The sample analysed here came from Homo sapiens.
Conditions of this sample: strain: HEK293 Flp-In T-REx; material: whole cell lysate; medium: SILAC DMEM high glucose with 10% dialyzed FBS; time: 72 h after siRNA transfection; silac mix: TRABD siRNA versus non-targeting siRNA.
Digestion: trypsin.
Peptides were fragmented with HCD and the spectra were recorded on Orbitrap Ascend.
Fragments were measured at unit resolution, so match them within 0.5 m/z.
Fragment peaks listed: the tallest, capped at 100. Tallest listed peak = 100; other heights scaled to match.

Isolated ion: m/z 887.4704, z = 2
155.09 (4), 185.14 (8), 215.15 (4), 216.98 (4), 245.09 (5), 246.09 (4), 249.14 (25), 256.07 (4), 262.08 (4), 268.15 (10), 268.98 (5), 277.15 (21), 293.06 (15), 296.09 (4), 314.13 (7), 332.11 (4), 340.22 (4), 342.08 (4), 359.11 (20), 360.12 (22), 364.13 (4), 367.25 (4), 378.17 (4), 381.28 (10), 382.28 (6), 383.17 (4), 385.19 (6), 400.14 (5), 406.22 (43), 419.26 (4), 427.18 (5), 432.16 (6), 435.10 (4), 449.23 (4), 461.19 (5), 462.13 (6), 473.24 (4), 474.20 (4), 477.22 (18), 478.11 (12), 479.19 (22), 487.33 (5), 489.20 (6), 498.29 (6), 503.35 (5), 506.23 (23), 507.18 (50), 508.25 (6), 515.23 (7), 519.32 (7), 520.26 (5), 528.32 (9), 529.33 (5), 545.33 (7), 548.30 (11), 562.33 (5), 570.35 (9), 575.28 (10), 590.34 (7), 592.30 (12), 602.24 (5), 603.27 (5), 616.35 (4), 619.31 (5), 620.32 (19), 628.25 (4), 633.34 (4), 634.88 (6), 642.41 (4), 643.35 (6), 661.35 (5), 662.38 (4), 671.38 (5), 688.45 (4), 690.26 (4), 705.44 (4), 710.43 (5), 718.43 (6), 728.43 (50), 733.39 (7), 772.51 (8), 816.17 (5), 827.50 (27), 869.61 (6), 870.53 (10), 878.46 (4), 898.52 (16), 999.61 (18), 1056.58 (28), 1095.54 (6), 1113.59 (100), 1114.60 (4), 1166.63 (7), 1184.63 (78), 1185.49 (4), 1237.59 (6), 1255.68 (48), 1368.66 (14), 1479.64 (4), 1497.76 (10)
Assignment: IYELAAGGTAVGTGLNTR[Label:13C(6)15N(4)]
Confidence: 99%
Next best: none in contention
Mods: a heavy SILAC label on R18 | Theoretical neutral mass: 1772.9296 Da | Precursor mass error: -1.9 ppm | Intensity explained: 55% | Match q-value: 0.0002 | Protein: Fumarate hydratase, mitochondrial (FH, P07954) | Position in protein: 269-286 | Species: Homo sapiens | Precursor neutral mass: 1772.926 Da
Peak identities: y(1)+ (185.14) | a(2)+ (249.14) | y(2)-H2O+ (268.15) | b(2)+ (277.15) | a(3)+ (378.17) | y(3)+ (400.14) | b(3)+ (406.22) | b(4)+ (519.32) | y(12)-H2O++ (548.30) | a(5)+ (562.33) | y(5)+ (570.35) | b(5)+ (590.34) | a(6)+ (633.34) | b(6)-H2O+ (643.35) | b(6)+ (661.35) | y(6)+ (671.38) | y(7)-H2O+ (710.43) | b(7)+ (718.43) | y(7)+ (728.43) | y(8)+ (827.50) | precursor-H2O++ (878.46) | y(9)+ (898.52) | y(10)+ (999.61) | y(11)+ (1056.58) | y(12)-H2O+ (1095.54) | y(12)+ (1113.59) | y(12)+ isotope (1114.60) | y(13)-H2O+ (1166.63) | y(13)+ (1184.63) | y(13)+ isotope (1185.49) | y(14)-H2O+ (1237.59) | y(14)+ (1255.68) | y(15)+ (1368.66) | y(16)+ (1497.76)